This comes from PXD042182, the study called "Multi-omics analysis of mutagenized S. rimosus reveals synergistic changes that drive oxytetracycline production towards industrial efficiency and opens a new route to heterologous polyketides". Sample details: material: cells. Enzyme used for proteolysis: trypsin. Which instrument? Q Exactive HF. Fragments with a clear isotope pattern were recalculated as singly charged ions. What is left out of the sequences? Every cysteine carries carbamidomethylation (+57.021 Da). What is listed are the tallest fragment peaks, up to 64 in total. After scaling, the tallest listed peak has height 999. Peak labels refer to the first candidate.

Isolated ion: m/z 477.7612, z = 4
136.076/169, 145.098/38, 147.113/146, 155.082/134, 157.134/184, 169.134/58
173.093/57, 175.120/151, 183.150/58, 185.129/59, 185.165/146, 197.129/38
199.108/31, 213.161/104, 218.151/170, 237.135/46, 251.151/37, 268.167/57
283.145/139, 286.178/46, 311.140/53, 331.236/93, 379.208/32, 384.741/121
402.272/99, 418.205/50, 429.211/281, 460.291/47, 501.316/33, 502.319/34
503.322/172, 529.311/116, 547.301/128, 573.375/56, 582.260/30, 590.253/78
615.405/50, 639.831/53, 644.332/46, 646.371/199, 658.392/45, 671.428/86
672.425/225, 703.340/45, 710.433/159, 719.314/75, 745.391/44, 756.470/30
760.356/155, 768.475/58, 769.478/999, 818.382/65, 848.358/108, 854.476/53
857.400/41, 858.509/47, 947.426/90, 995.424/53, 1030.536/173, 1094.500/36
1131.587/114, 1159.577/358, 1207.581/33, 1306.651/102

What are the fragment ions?
147.113 (y1 +K) | 218.151 (y2 +A) | 331.236 (y3 +L) | 402.272 (y4 +A) | 503.322 (y5 +T) | 213.161 (b2 +VL) | 1030.536 (b9) | 1159.577 (b10 +E) | 1306.651 (b11 +F) | 185.165 (a2) | 1131.587 (a10) | 268.167 (internal TAL-H2O) | 286.178 (internal TAL)

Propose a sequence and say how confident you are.
1) VLVHESIHDEFVTALAK [almost certain]

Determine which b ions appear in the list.
b2, b9, b10 and b11.